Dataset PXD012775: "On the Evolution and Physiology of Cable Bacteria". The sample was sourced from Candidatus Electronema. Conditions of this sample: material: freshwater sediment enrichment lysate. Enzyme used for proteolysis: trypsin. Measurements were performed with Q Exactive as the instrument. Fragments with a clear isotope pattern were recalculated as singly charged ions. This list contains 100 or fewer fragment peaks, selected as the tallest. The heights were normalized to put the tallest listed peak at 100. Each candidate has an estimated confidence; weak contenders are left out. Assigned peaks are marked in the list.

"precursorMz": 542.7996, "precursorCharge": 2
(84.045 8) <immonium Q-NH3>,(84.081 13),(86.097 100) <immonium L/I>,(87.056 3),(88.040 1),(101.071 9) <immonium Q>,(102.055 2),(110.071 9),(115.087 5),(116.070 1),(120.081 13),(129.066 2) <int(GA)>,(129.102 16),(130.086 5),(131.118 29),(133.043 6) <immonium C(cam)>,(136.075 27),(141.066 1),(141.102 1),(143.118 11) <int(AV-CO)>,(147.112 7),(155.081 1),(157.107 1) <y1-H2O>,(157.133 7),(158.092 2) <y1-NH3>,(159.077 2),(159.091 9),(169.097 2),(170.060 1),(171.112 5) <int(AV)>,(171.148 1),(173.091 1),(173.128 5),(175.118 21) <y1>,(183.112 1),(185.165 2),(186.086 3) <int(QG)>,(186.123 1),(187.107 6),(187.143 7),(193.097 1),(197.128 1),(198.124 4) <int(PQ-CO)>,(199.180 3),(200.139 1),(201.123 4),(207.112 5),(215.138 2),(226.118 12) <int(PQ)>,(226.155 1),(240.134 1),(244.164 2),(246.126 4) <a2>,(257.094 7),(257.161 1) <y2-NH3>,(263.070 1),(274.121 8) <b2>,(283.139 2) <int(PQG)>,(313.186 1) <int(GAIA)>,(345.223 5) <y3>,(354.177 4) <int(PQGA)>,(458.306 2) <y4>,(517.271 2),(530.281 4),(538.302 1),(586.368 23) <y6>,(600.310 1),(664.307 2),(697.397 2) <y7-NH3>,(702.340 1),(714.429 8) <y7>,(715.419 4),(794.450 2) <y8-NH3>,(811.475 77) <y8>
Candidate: IC(cam)PQGAIAVR (99%)
Mods: carbamidomethylation on C2
Calculated mass: 1083.5859 Da
Mass error: -1.2 ppm
Intensity explained: 59%
Bonds covered: 6 of 9
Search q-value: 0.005
From protein: Dissimilatory adenylylsulfate reductase beta subunit (CDV28_102124, A0A521G537)
Position in protein: 56-65
Measured neutral mass: 1083.585 Da
Stretches of unproven order: I1-C2, G5-A6, A8-V9